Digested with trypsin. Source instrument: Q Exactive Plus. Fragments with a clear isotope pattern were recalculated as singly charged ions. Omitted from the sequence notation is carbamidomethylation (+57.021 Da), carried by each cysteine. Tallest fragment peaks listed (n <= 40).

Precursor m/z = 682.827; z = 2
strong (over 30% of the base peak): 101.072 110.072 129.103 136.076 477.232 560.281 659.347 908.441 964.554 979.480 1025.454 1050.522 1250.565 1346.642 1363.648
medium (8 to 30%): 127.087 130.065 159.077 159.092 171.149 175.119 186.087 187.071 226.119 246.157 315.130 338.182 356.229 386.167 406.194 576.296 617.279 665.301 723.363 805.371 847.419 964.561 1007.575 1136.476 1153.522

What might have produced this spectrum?
DAQAANAFVASGDK (near certain)

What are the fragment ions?
406.194 y4
477.232 y5
576.296 y6
723.363 y7
908.441 y9
979.480 y10
1050.522 y11
187.071 b2
315.130 b3
386.167 b4
129.103 y1-H2O
159.077 a2
101.072 Q immonium